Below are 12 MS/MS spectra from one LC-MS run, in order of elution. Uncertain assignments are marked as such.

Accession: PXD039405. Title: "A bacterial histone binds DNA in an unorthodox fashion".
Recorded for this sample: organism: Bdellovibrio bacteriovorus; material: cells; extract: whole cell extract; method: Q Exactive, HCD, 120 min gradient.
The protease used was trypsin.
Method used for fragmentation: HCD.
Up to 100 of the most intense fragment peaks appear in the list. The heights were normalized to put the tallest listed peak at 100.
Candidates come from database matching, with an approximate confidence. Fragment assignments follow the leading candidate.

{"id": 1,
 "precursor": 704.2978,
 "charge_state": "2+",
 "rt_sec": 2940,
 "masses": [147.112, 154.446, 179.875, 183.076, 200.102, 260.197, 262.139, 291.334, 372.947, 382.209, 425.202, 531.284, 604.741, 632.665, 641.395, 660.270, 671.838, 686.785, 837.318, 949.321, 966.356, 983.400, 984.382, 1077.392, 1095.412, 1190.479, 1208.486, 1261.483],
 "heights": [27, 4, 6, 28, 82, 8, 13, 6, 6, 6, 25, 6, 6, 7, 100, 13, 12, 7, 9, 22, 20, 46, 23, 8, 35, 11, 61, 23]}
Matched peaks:
m/z 147.11: y1 +K
m/z 262.14: y2 +D
m/z 425.20: y3 +Y
m/z 837.32: y7
m/z 966.36: y8 +E
m/z 1095.41: y9 +E
m/z 1208.49: y10 +I
m/z 604.74: y10^2
m/z 200.10: b2 +AQ
m/z 983.40: b9
m/z 1261.48: b11 +YD
m/z 1077.39: y9-H2O
m/z 1190.48: y10-H2O
m/z 660.27: y11-NH3^2
m/z 183.08: b2-NH3
Suggested sequence: AQIEETSSDYDK with a sodium ion in place of a proton (+21.982 Da); the site is not settled, 90%

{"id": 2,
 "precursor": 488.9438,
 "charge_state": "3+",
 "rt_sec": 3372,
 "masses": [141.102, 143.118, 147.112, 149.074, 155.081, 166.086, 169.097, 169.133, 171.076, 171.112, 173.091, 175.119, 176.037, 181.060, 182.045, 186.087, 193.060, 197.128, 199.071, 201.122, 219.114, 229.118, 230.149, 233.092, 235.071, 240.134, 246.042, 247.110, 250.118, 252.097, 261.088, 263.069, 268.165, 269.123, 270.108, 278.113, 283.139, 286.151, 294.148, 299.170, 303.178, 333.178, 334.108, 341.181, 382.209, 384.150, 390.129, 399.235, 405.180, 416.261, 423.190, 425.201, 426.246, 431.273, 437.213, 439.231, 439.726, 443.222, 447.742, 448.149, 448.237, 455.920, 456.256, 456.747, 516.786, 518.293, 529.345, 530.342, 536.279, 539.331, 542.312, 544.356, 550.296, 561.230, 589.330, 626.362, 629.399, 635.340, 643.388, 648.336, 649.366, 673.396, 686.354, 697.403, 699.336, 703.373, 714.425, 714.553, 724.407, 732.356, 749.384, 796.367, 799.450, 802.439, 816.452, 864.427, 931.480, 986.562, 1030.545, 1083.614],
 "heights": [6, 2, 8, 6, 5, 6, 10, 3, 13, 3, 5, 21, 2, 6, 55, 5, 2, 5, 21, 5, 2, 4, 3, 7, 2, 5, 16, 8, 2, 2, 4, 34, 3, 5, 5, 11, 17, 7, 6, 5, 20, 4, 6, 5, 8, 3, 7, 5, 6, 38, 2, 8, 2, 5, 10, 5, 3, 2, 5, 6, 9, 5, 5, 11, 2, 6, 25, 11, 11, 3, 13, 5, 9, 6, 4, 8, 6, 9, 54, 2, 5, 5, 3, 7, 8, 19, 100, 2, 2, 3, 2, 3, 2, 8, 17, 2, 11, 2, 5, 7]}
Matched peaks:
m/z 147.11: y1 +K
m/z 333.18: y3 +AD
m/z 518.29: y4 +K[Carbamidomethyl]
m/z 589.33: y5 +A
m/z 703.37: y6 +N
m/z 816.45: y7 +L
m/z 986.56: y9 +GI
m/z 1083.61: y10 +P
m/z 542.31: y10^2
m/z 455.92: y13^3 +PAN
m/z 197.13: b2 +VP
m/z 268.17: b3 +A
m/z 382.21: b4 +N
m/z 536.28: b6 +PG
m/z 649.37: b7 +I
m/z 169.13: a2
m/z 456.26: y13^3+i
Suggested sequence: VPANPGILNAK[Carbamidomethyl]ADK, 40%

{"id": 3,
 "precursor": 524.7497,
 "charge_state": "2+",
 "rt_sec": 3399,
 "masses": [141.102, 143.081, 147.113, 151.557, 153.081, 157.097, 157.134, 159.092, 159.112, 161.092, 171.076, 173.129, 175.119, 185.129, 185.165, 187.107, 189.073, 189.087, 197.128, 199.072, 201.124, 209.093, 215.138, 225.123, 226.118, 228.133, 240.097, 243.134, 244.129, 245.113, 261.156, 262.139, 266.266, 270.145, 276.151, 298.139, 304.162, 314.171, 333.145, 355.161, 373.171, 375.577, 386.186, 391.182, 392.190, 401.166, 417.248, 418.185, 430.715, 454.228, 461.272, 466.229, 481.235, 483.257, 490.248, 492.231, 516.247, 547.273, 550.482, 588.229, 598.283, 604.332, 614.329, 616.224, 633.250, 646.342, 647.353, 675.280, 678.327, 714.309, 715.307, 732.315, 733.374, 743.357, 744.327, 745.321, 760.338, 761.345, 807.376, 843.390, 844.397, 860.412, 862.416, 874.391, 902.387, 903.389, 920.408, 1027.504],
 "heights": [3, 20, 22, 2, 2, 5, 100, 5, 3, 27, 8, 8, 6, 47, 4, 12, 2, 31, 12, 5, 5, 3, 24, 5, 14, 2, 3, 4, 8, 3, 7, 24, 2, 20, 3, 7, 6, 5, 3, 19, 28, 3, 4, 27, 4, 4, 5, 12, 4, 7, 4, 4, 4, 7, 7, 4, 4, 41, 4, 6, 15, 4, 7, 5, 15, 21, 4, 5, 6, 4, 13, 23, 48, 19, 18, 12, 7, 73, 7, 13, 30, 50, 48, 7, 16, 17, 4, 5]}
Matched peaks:
m/z 147.11: y1 +K
m/z 261.16: y2 +N
m/z 461.27: y4 +SI
m/z 598.28: y5 +D[Cation:Na]
m/z 761.35: y6 +Y
m/z 860.41: y7 +V
m/z 430.72: y7^2
m/z 481.24: y8^2 +T
m/z 189.09: b2 +ST
m/z 588.23: b5 +VYD[Cation:Na]
m/z 902.39: b8 +SIN
m/z 244.13: y2-NH3
m/z 843.39: y7-NH3
m/z 171.08: b2-H2O
m/z 270.15: b3-H2O
m/z 161.09: a2
m/z 874.39: a8
m/z 903.39: b8+i
Suggested sequence: STVYDSINK with a sodium ion in place of a proton (+21.982 Da) (unlocalised), 90%

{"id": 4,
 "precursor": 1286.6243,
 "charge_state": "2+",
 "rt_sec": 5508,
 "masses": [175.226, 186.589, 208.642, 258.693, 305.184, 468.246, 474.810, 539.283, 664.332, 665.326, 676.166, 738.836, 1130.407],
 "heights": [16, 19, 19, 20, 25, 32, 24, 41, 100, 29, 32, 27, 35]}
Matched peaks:
m/z 305.18: y3 +GTK
m/z 468.25: y4 +Y
m/z 539.28: y5 +A
Suggested sequence: VIC[Carbamidomethyl]QGFTGAQGTFHSEQALAYGTK as its M+1 isotope, 40% or VIC[Carbamidomethyl]QGFTGAQGTFHSEQAIAYGTK as its M+1 isotope, 20%
Mass alone cannot separate the I and L versions.

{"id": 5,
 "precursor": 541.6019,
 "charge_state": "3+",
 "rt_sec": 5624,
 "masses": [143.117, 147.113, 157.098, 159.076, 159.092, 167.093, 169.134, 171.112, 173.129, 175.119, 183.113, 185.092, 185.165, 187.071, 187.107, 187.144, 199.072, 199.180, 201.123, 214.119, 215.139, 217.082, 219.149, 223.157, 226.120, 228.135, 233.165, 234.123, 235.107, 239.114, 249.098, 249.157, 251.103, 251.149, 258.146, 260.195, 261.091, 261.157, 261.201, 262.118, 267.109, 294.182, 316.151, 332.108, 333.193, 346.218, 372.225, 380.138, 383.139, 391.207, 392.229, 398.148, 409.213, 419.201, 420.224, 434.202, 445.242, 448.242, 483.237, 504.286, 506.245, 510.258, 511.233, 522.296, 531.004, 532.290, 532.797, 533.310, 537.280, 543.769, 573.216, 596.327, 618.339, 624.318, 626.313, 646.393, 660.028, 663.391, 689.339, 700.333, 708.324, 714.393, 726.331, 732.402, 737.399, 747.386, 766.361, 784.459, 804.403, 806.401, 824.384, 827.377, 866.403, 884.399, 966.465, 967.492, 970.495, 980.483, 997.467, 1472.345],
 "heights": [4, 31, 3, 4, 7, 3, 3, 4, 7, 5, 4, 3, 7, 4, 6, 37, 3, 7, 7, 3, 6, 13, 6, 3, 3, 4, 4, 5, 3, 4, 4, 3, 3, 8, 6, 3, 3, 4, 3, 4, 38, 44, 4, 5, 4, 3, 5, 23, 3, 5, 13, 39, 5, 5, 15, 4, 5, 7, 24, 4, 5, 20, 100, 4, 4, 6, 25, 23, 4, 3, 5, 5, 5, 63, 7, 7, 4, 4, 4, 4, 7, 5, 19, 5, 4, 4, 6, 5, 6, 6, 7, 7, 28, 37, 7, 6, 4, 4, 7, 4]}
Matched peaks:
m/z 147.11: y1 +K
m/z 294.18: y2 +F
m/z 409.21: y3 +D
m/z 510.26: y4 +T
m/z 726.33: y6 +TD
m/z 827.38: y7 +T
m/z 884.40: y8 +G
m/z 267.11: b2 +HE
m/z 398.15: b3 +M
m/z 511.23: b4 +I
m/z 624.32: b5 +I
m/z 737.40: b6 +I
m/z 448.24: b8^2 +GT
m/z 708.32: y6-H2O
m/z 249.10: b2-H2O
m/z 380.14: b3-H2O
m/z 239.11: a2
m/z 483.24: a4
m/z 596.33: a5
m/z 143.12: int IG-CO
m/z 159.08: int GT
m/z 171.11: int IG
m/z 199.07: int TD-H2O
m/z 217.08: int TD
m/z 261.09: int EM
m/z 332.11: int DTD
Suggested sequence: HEMIIIGTTDTDFK as its M+2 isotope, 90%

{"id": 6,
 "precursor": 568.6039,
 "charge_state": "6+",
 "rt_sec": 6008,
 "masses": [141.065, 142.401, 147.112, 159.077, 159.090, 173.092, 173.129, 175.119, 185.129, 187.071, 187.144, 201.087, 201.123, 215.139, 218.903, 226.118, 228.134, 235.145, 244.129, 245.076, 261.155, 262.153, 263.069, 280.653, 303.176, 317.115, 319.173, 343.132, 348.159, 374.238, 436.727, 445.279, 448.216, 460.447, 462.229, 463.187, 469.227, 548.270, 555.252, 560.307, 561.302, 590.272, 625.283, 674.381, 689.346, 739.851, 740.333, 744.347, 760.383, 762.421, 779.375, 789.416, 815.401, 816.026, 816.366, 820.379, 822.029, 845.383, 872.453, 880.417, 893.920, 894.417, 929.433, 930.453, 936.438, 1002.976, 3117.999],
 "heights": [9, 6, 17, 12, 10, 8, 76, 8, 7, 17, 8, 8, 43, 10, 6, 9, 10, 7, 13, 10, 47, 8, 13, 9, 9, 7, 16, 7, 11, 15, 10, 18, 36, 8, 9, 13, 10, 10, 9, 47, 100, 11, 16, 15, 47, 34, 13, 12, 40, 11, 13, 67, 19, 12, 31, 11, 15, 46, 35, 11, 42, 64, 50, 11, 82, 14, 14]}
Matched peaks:
m/z 147.11: y1 +K
m/z 261.16: y2 +N
m/z 374.24: y3 +L
m/z 445.28: y4 +A
m/z 560.31: y5 +D
m/z 280.65: y5^2
m/z 689.35: y6 +E
m/z 760.38: y7 +A
m/z 187.07: b2 +AD
m/z 244.13: y2-NH3
m/z 159.08: a2
Suggested sequence: ADNNNFPAHERPFDEHRDAVEALAEDALNK as its M+1 isotope, 85%

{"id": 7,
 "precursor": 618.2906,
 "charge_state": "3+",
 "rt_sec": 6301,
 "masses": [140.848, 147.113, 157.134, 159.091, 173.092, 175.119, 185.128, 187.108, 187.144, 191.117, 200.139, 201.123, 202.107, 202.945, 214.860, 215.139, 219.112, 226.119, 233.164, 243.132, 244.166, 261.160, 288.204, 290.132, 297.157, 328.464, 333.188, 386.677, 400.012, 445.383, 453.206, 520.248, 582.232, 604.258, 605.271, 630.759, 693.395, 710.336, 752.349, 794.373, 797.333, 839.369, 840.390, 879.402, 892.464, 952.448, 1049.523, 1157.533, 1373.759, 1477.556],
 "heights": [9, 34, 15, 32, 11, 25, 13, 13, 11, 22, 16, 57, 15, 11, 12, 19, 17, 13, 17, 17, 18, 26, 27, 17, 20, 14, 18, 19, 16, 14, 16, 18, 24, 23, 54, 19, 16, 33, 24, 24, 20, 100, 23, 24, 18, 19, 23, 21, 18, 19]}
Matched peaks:
m/z 147.11: y1 +K
m/z 244.17: y2 +P
m/z 605.27: y5 +SNC[Carbamidomethyl]
m/z 752.35: y6 +F
m/z 839.37: y7 +S
m/z 952.45: y8 +I
m/z 604.26: b6
m/z 290.13: a2
m/z 226.12: int AGP
m/z 297.16: int PAQ
m/z 159.09: imm. W
Suggested sequence: WMGTAGPAQISFSNC[Carbamidomethyl]PK as its M+1 isotope, 90%

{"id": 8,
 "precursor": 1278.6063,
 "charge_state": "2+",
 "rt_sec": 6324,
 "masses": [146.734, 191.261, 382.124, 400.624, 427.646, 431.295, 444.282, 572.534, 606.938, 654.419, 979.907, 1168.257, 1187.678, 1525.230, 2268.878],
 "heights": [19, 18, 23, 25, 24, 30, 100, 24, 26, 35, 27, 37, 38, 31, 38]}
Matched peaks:
m/z 444.28: y4
m/z 654.42: y6 +PI
m/z 1187.68: y10
Suggested sequence: SFSGADC[Carbamidomethyl]NATNNEPIWHPIPSIK as its M+1 isotope, 60%

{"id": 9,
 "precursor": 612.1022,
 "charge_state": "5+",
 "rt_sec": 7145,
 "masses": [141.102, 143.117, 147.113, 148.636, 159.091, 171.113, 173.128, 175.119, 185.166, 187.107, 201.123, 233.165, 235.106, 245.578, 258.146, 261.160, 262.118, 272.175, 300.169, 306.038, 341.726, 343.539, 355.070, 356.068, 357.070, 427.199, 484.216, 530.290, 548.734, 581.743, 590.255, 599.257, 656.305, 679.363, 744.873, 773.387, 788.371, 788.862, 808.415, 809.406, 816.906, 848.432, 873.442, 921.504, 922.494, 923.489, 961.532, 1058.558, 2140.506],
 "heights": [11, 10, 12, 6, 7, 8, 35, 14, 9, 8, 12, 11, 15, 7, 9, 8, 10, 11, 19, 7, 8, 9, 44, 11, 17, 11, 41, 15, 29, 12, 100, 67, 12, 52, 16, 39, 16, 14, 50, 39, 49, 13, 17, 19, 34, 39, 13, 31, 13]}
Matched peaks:
m/z 175.12: y1 +R
m/z 808.42: y6
m/z 921.50: y7 +L
m/z 1058.56: y8 +H
m/z 679.36: y11^2 +GEL
m/z 744.87: y12^2 +M
m/z 773.39: y13^2 +G
m/z 816.91: y14^2 +S
m/z 873.44: y15^2 +I
m/z 427.20: b7^2
m/z 484.22: b8^2 +N
m/z 548.73: b9^2 +E
m/z 599.26: b10^2 +T
m/z 590.26: b10-H2O^2
m/z 173.13: int IS-CO
m/z 201.12: int IS
m/z 258.15: int ISG
Suggested sequence: VHRDEESNETIISGMGELHLEIYVER as its M+1 isotope, 99%

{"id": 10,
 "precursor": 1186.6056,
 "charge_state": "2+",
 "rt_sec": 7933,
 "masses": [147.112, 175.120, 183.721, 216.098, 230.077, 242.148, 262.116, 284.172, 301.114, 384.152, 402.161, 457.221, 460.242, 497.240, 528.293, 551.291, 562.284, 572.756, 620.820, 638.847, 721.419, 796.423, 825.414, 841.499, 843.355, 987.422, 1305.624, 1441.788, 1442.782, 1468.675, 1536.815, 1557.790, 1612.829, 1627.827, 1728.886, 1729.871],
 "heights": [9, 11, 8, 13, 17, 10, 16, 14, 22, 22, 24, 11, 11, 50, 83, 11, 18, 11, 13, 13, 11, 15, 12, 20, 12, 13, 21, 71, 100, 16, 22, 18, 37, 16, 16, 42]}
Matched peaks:
m/z 147.11: y1 +K
m/z 284.17: y2 +H
m/z 528.29: y4 +PF
m/z 841.50: y7 +LSL
m/z 1441.79: y12
m/z 1627.83: y14 +AD
m/z 1728.89: y15 +T
m/z 230.08: b2 +DN
m/z 301.11: b3 +A
m/z 402.16: b4 +T
m/z 384.15: b4-H2O
m/z 497.24: b5-H2O
m/z 242.15: int LQ
m/z 1442.78: y12+i
Suggested sequence: DNATLQTADPLQFDLSLPFHK as its M+1 isotope, 99%

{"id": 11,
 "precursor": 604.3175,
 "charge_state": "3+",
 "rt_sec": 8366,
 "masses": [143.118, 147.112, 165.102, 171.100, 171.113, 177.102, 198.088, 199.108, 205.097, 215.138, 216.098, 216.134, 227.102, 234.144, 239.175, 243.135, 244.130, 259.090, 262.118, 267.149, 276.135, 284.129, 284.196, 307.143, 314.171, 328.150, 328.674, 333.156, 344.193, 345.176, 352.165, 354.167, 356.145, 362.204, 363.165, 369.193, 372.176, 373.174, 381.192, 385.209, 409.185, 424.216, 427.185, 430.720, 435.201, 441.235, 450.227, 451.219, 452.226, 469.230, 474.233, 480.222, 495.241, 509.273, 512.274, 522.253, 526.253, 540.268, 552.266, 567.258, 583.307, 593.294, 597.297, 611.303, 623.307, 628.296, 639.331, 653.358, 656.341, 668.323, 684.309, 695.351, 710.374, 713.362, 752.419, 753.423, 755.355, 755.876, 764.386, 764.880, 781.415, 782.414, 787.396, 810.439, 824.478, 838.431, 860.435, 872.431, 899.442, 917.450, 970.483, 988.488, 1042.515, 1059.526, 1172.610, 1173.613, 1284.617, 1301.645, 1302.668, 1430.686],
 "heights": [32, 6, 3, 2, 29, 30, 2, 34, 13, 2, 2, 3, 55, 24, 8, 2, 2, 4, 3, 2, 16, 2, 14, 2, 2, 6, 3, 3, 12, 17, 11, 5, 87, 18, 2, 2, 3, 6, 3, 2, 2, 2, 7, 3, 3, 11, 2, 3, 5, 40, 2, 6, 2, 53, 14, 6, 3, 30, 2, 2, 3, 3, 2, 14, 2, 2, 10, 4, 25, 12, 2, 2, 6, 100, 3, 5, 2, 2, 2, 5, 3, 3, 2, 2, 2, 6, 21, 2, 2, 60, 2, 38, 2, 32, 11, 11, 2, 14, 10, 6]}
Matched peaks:
m/z 147.11: y1 +K
m/z 234.14: y2 +S
m/z 362.20: y3 +Q
m/z 509.27: y4 +F
m/z 656.34: y5 +F
m/z 328.67: y5^2
m/z 713.36: y6 +G
m/z 860.44: y7 +F
m/z 430.72: y7^2
m/z 917.45: y8 +G
m/z 988.49: y9 +A
m/z 1059.53: y10 +A
m/z 1172.61: y11 +L
m/z 1301.65: y12 +E
m/z 1430.69: y13 +E
m/z 171.11: b2 +GL
m/z 284.20: b3 +I
m/z 639.33: b6 +PEE
m/z 752.42: b7 +L
m/z 1302.67: b13
m/z 216.13: y2-H2O
m/z 344.19: y3-H2O
m/z 345.18: y3-NH3
m/z 695.35: y6-H2O
m/z 899.44: y8-H2O
m/z 450.23: y8-H2O^2
m/z 970.48: y9-H2O
m/z 1284.62: y12-NH3
m/z 143.12: a2
m/z 177.10: int GF-CO
m/z 198.09: int QS-H2O
m/z 199.11: int PE-CO
m/z 205.10: int GF
m/z 215.14: int EL-CO
m/z 216.10: int QS
m/z 227.10: int PE
m/z 243.14: int EL
m/z 262.12: int GFG
m/z 276.14: int FQ
m/z 314.17: int ELA
m/z 333.16: int AGFG
m/z 352.17: int FGF
m/z 354.17: int EEL-H2O
m/z 356.15: int PEE
m/z 363.17: int FQS
m/z 372.18: int EEL
m/z 385.21: int ELAA
m/z 409.19: int GFGF
m/z 469.23: int IPEE
m/z 480.22: int GFFQ
m/z 540.27: int PEELA
m/z 611.30: int PEELAA
m/z 1173.61: y11+i
Suggested sequence: GLIPEELAAGFGFFQSK, 99%

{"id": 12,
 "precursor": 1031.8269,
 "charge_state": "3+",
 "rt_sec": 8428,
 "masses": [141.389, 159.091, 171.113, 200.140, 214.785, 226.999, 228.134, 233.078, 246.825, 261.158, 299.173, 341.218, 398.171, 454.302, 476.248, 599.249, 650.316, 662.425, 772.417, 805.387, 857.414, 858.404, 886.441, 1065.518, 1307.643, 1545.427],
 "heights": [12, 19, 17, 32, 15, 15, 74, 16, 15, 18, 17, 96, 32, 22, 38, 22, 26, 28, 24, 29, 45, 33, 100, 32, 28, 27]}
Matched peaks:
m/z 261.16: y2 +NK
m/z 476.25: y4 +SQ
m/z 1065.52: y9
m/z 650.32: y11^2 +AY
m/z 228.13: b2 +NI
m/z 341.22: b3 +L
m/z 454.30: b4 +I
m/z 200.14: a2
m/z 159.09: imm. W
Suggested sequence: NILIYLPDEYADWEGAYLM[Oxidation]SELSQNK as its M+2 isotope, 90%